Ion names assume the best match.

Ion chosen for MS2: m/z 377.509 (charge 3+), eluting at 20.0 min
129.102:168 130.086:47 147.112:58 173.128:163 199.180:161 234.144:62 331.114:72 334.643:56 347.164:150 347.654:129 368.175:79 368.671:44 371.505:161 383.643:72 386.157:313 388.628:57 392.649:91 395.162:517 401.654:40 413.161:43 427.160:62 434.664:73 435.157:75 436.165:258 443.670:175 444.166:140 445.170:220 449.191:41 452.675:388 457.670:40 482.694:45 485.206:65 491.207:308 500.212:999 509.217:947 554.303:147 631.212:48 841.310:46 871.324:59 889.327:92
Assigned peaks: y(1) +K 147.112, y(2) +S 234.144, y(7)^2+ 395.162, y(8)^2+ +D 452.675, y(9)^2+ +L 509.217, b(8)^2+ 449.191, y(1)-18 129.102, y(1)-17 130.086, y(7)-18^2+ 386.157, y(8)-18^2+ 443.670, y(8)-17^2+ 444.166, y(9)-18^2+ 500.212, a(2) 199.180, parent-18^3+ 371.505
Suggested sequence: ILDHAPPDSK with a calcium ion in place of two protons (+37.947 Da); the site is not settled (very likely, 90%)
Taxon: Nitrososphaera viennensis; Observed mass: 1129.505 Da

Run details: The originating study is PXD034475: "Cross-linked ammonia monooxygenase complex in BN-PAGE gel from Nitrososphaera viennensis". Sample: Nitrososphaera viennensis EN76. The sample: strain: EN76; material: membrane protein complex (ammonia monooxygenase band); treatment: DSSO cross-linking; medium: freshwater medium with ammonium chloride and pyruvate, continuous culture; extract: DDM membrane extract, BN-PAGE band 7. Cleaved with trypsin. Spectra were recorded on Q Exactive HF using HCD fragmentation.